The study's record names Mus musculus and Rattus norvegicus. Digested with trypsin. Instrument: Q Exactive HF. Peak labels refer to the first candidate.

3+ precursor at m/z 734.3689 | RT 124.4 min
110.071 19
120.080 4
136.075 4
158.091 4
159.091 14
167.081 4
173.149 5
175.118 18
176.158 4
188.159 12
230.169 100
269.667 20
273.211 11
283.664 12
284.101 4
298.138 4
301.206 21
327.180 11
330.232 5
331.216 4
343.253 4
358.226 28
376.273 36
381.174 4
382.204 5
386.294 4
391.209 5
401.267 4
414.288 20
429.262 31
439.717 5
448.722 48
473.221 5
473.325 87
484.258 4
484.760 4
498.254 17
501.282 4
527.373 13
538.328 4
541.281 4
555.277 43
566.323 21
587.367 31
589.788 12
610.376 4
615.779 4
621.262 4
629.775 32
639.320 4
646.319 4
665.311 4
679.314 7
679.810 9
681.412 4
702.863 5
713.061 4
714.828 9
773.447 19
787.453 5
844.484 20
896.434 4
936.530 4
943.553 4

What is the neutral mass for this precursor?
Taking the proton mass 1.00728 off the m/z and then multiplying by 3 gives 2200.085 Da.

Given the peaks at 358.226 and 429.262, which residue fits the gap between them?
Observed difference: 71.036. Matching residue: alanine (A). Residue mass: 71.037.

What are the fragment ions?
110.071: H immonium
159.091: W immonium
230.169: intact tag
283.664: b3^2
327.180: b4^2
330.232: a1
358.226: b1
376.273: y1
382.204: b5-H2O^2
391.209: b5^2
401.267: a2
429.262: b2
439.717: b6-H2O^2
448.722: b6^2
473.325: y2
498.254: b7^2
538.328: a3
555.277: b8^2
566.323: b3
587.367: y3
621.262: b9-NH3^2
629.775: b9^2
679.314: b10^2
679.810: b10^2 13C
714.828: b11^2
773.447: y4
844.484: y5
896.434: b6
943.553: y6

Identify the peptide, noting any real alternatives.
1. [+229.1629]-QAHSQDVNC[+45.9877]VAWNPK[+229.1629] [99%]